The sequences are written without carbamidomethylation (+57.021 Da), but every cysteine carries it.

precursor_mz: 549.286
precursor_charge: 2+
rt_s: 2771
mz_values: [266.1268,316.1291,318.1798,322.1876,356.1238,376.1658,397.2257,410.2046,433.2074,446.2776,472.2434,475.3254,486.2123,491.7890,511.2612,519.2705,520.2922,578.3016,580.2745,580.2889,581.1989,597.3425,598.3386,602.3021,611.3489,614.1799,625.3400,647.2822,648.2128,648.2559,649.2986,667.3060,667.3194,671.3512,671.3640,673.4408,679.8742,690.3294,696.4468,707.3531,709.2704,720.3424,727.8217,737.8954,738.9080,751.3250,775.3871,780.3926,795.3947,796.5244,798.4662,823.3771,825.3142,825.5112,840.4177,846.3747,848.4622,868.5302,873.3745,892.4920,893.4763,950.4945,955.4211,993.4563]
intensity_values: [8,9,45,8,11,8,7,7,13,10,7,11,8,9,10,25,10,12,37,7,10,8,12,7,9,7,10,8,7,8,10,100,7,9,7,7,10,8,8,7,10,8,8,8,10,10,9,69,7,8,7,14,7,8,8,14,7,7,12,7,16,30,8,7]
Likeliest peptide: FGILSFN[Deamidated]GNK, fair, 75% or FGILSFNGN[Deamidated]K, speculative, 20%
Measured neutral mass: 1096.557 Da
Labelled peaks (best match):
m/z 667.31: y6
m/z 780.39: b7
m/z 318.18: b3
m/z 580.27: y5
m/z 950.49: y9
m/z 893.48: y8
m/z 433.21: y4
m/z 649.30: y6-H2O

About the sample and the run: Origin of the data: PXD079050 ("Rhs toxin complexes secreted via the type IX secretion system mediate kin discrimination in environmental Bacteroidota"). The sample is from Chryseobacterium nematophagum. Conditions of this sample: material: culture supernatant (secreted proteins); time: overnight culture; extract: TCA precipitation. Proteins were subjected to digestion with trypsin. Source instrument: timsTOF HT.